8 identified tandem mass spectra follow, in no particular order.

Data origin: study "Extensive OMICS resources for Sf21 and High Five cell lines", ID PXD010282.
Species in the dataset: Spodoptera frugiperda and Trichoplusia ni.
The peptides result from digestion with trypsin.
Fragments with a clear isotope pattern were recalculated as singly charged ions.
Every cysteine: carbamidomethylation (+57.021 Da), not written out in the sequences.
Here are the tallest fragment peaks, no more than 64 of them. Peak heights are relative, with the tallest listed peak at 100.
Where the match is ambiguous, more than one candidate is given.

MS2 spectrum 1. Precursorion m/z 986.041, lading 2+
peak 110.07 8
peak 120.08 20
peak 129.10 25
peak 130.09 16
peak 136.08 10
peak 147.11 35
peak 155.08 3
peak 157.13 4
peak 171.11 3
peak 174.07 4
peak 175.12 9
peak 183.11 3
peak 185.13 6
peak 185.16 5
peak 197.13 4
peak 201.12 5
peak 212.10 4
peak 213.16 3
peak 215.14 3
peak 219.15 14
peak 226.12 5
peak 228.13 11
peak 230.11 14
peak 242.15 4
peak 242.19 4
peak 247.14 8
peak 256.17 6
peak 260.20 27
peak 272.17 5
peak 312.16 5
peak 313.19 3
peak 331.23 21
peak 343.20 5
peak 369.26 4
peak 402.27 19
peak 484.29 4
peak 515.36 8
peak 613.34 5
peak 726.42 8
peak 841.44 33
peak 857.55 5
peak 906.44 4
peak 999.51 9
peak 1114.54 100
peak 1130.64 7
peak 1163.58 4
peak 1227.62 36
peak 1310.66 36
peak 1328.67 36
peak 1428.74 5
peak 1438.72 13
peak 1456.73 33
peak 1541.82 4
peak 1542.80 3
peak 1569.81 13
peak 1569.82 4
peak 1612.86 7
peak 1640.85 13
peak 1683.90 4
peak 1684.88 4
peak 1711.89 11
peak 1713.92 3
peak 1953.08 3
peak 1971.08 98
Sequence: VLRDEIDSADITQLAALK (confidence 99%)
Peak assignments: 129.10 (y1-H2O) | 130.09 (y1-NH3) | 147.11 (y1) | 157.13 (int. LA-CO) | 185.13 (int. LA) | 185.16 (a2) | 197.13 (int. IT-H2O) | 212.10 (int. TQ-H2O) | 213.16 (b2) | 215.14 (int. IT) | 230.11 (int. TQ) | 242.15 (int. QL) | 242.19 (y2-H2O) | 256.17 (int. LAA) | 260.20 (y2) | 313.19 (int. QLA) | 331.23 (y3) | 343.20 (int. ITQ) | 369.26 (b3) | 402.27 (y4) | 484.29 (b4) | 515.36 (y5) | 613.34 (b5) | 726.42 (b6) | 841.44 (b7) | 857.55 (y8) | 999.51 (b9) | 1114.54 (b10) | 1130.64 (y11) | 1227.62 (b11) | 1310.66 (b12-H2O) | 1328.67 (b12) | 1428.74 (a13) | 1438.72 (b13-H2O) | 1456.73 (b13) | 1541.82 (a14) | 1569.81 (b14) | 1612.86 (a15) | 1640.85 (b15) | 1711.89 (b16) | 1971.08 (prec)

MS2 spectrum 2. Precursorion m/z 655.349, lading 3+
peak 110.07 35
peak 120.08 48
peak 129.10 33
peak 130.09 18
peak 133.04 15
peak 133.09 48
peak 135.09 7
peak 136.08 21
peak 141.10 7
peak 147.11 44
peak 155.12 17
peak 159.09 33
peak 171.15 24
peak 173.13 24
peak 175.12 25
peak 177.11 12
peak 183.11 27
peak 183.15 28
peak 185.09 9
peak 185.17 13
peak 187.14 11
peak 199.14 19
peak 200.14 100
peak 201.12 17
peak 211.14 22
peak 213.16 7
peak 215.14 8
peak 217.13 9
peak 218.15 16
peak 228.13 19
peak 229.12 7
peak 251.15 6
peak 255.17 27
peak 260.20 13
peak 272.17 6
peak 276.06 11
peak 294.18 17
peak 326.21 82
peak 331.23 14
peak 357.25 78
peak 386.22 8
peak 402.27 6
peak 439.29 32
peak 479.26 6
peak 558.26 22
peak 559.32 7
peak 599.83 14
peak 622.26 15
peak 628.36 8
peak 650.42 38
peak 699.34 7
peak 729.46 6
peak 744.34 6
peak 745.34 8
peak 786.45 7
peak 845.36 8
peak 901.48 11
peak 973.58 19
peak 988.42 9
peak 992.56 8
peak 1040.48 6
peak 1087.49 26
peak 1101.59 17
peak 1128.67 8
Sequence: NLCDIGYHLEVPPVPLK (confidence 90%)
Peak assignments: 110.07 (immonium H) | 129.10 (y1-H2O) | 130.09 (y1-NH3) | 133.04 (immonium C(cam)) | 136.08 (immonium Y) | 147.11 (y1) | 200.14 (a2) | 228.13 (b2) | 260.20 (y2) | 294.18 (int. VPP) | 357.25 (y3) | 439.29 (y4-NH3) | 479.26 (int. HLEV) | 650.42 (y6) | 1128.67 (y10)

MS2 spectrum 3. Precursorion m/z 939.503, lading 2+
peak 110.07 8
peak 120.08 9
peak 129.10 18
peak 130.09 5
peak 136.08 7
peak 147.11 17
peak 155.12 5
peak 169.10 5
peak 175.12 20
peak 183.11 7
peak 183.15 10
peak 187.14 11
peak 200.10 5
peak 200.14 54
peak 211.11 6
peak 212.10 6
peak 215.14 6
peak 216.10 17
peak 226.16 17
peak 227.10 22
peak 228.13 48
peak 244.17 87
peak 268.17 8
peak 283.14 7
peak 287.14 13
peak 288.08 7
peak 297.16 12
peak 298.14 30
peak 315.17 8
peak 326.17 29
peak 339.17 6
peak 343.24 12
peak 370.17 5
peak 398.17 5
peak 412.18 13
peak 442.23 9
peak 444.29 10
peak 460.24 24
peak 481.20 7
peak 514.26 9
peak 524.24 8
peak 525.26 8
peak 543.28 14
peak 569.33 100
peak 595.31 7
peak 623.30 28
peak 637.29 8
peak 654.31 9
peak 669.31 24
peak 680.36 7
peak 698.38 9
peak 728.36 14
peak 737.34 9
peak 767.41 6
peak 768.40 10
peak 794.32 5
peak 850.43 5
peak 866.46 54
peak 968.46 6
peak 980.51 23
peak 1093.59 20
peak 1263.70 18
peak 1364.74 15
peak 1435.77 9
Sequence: NLSQATGLLNPAEPEVPK (confidence 99%)
Peak assignments: 129.10 (y1-H2O) | 130.09 (y1-NH3) | 147.11 (y1) | 169.10 (int. PA) | 200.10 (int. QA) | 200.14 (a2) | 211.11 (b2-NH3) | 212.10 (int. NP) | 216.10 (int. SQ) | 226.16 (y2-H2O) | 227.10 (int. EP) | 228.13 (b2) | 244.17 (y2) | 283.14 (int. NPA) | 287.14 (int. SQA) | 297.16 (b3-H2O) | 298.14 (b3-NH3) | 315.17 (b3) | 326.17 (int. PEV) | 343.24 (y3) | 412.18 (int. NPAE) | 514.26 (b5) | 524.24 (int. PAEPE) | 569.33 (y5) | 623.30 (int. PAEPEV) | 680.36 (y6-H2O) | 698.38 (y6) | 767.41 (b8-H2O) | 768.40 (b8-NH3) | 866.46 (y8) | 980.51 (y9) | 1093.59 (y10) | 1263.70 (y12) | 1364.74 (y13) | 1435.77 (y14)

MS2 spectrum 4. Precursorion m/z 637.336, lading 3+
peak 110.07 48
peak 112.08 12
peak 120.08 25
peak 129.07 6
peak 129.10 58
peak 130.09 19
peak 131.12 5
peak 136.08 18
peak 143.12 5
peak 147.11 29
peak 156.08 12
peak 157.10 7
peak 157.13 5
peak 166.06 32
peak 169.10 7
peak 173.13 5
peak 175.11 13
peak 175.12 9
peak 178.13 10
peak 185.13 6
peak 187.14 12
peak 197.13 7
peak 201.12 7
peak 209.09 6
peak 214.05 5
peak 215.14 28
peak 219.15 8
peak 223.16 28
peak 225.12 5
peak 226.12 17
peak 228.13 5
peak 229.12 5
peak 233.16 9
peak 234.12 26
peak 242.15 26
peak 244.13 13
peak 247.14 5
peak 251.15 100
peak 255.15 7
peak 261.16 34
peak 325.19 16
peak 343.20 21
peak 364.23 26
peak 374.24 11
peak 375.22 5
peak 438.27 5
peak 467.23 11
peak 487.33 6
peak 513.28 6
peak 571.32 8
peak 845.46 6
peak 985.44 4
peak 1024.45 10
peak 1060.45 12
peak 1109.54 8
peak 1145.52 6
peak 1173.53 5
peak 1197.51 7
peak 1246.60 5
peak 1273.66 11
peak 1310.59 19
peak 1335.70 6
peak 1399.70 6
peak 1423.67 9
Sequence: LHLFSNAM[Oxidation]DHQIIINK (confidence 99%)
Peak assignments: 110.07 (immonium H) | 120.08 (immonium F) | 129.10 (y1-H2O) | 130.09 (y1-NH3) | 147.11 (y1) | 223.16 (a2) | 228.13 (int. IN) | 242.15 (int. QI) | 244.13 (y2-NH3) | 251.15 (b2) | 261.16 (y2) | 364.23 (b3) | 374.24 (y3) | 487.33 (y4) | 1246.60 (b11-CH4SO) | 1310.59 (b11) | 1335.70 (y12-CH4SO) | 1399.70 (y12) | 1423.67 (b12)

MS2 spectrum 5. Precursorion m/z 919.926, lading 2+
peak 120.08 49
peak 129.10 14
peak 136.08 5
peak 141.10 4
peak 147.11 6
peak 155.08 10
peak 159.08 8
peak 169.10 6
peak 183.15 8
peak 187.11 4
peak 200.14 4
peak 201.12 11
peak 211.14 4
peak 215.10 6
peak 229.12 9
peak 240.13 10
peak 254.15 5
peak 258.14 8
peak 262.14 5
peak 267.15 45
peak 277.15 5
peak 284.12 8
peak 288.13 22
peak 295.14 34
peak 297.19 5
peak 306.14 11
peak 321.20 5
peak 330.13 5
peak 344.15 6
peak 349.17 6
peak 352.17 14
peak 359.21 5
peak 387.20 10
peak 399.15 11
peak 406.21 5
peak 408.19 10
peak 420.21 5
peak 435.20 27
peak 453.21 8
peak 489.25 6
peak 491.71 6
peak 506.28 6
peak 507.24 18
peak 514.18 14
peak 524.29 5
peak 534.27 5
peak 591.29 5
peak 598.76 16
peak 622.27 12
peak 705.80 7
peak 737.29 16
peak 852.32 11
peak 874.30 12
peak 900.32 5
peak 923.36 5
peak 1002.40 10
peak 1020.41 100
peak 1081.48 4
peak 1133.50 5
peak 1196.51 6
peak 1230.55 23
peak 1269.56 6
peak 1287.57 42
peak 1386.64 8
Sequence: FFGTVGPLPADDDSASDK (confidence 99%)
Peak assignments: 120.08 (immonium F) | 129.10 (y1-H2O) | 141.10 (int. PA-CO) | 147.11 (y1) | 155.08 (int. GP) | 159.08 (int. GT) | 169.10 (int. PA) | 183.15 (int. PL-CO) | 201.12 (int. TV) | 211.14 (int. PL) | 254.15 (int. VGP) | 262.14 (y2) | 267.15 (a2) | 284.12 (int. PAD) | 288.13 (int. FGT-H2O) | 295.14 (b2) | 306.14 (int. FGT) | 349.17 (y3) | 352.17 (b3) | 399.15 (int. PADD) | 420.21 (y4) | 435.20 (b4-H2O) | 453.21 (b4) | 507.24 (y5) | 514.18 (int. PADDD) | 534.27 (b5-H2O) | 591.29 (b6-H2O) | 622.27 (y6) | 737.29 (y7) | 852.32 (y8) | 923.36 (y9) | 1002.40 (y10-H2O) | 1020.41 (y10) | 1133.50 (y11) | 1230.55 (y12) | 1269.56 (y13-H2O) | 1287.57 (y13) | 1386.64 (y14)

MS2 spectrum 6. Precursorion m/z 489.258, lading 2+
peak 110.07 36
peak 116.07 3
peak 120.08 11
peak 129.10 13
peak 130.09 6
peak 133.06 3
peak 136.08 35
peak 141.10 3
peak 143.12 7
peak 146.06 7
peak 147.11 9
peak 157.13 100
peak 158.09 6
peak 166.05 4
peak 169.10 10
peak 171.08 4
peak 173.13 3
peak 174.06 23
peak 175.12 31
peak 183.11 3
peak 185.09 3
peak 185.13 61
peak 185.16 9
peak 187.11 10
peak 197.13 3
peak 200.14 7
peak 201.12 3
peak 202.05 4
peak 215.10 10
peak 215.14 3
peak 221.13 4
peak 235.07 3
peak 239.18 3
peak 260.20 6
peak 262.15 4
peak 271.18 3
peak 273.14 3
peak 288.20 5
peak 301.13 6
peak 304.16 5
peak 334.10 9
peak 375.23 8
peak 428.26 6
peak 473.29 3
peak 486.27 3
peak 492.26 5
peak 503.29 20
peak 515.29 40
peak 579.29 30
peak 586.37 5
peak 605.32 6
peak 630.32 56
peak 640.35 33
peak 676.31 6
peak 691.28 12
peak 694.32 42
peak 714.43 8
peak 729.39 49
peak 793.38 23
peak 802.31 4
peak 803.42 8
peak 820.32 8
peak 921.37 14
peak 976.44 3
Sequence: ALVDSGM[Oxidation]LR (confidence 99%)
Peak assignments: 157.13 (a2) | 158.09 (y1-NH3) | 175.12 (y1) | 185.13 (b2) | 271.18 (y2-NH3) | 288.20 (y2) | 428.26 (y4-CH4SO) | 492.26 (y4) | 515.29 (y5-CH4SO) | 579.29 (y5) | 630.32 (y6-CH4SO) | 676.31 (y6-H2O) | 694.32 (y6) | 729.39 (y7-CH4SO) | 793.38 (y7)

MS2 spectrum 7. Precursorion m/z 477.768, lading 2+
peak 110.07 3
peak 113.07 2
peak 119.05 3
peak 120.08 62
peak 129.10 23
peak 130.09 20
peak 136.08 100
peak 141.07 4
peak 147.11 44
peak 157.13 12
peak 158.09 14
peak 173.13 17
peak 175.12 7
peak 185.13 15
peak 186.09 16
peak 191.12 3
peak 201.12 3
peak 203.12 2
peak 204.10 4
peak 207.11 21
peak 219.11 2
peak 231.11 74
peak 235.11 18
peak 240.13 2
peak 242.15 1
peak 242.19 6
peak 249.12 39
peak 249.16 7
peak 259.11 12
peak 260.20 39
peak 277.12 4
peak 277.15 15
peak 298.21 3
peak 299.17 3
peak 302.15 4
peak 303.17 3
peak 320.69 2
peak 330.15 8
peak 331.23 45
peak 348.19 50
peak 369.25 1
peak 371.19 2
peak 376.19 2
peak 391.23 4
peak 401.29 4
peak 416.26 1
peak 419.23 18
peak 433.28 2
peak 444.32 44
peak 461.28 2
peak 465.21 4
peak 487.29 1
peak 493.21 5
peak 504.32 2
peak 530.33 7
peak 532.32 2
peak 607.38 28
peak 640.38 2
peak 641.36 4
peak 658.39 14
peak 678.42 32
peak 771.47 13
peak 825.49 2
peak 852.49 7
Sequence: EFAYLALK (confidence 99%)
Peak assignments: 120.08 (immonium F) | 129.10 (y1-H2O) | 130.09 (y1-NH3) | 136.08 (immonium Y) | 147.11 (y1) | 157.13 (int. LA-CO) | 185.13 (int. LA) | 191.12 (int. FA-CO) | 207.11 (int. AY-CO) | 219.11 (int. FA) | 235.11 (int. AY) | 242.19 (y2-H2O) | 249.12 (a2) | 249.16 (int. YL-CO) | 259.11 (b2-H2O) | 260.20 (y2) | 277.12 (b2) | 277.15 (int. YL) | 298.21 (int. LAL) | 330.15 (b3-H2O) | 331.23 (y3) | 348.19 (int. AYL) | 419.23 (int. AYLA) | 444.32 (y4) | 461.28 (int. YLAL) | 493.21 (b4-H2O) | 607.38 (y5) | 678.42 (y6) | 825.49 (y7)

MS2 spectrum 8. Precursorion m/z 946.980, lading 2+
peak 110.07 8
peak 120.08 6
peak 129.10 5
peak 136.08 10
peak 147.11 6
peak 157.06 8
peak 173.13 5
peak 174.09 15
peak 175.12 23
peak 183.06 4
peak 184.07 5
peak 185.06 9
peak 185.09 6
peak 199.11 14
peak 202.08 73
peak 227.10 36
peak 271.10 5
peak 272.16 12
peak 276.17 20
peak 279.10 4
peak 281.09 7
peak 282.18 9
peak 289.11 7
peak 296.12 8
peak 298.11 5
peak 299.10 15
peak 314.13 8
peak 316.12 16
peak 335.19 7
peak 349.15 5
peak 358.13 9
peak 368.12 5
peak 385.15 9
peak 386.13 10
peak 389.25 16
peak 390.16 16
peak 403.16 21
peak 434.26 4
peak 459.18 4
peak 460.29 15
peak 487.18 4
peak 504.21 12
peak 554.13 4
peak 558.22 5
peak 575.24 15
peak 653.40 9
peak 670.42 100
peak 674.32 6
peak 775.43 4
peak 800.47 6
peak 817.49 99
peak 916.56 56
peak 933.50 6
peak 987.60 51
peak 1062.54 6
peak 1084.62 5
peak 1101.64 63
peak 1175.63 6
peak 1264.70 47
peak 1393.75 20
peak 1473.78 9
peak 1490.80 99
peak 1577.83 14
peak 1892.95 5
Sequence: NSNSPEYNAVFPLAITR (confidence 99%)
Peak assignments: 120.08 (immonium F) | 136.08 (immonium Y) | 174.09 (a2) | 175.12 (y1) | 184.07 (b2-H2O) | 185.06 (b2-NH3) | 185.09 (int. SP) | 199.11 (int. PE-CO) | 202.08 (b2) | 227.10 (int. PE) | 271.10 (int. SNS-H2O) | 276.17 (y2) | 282.18 (int. PLA) | 289.11 (int. SNS) | 296.12 (int. SPE-H2O) | 298.11 (b3-H2O) | 299.10 (b3-NH3) | 314.13 (int. SPE) | 316.12 (b3) | 349.15 (int. YNA) | 385.15 (b4-H2O) | 386.13 (b4-NH3) | 389.25 (y3) | 390.16 (int. PEY) | 403.16 (b4) | 460.29 (y4) | 504.21 (int. PEYN) | 575.24 (int. PEYNA) | 653.40 (y6-NH3) | 670.42 (y6) | 674.32 (int. PEYNAV) | 800.47 (y7-NH3) | 817.49 (y7) | 916.56 (y8) | 987.60 (y9) | 1084.62 (y10-NH3) | 1101.64 (y10) | 1264.70 (y11) | 1393.75 (y12) | 1473.78 (y13-NH3) | 1490.80 (y13) | 1577.83 (y14) | 1892.95 (prec)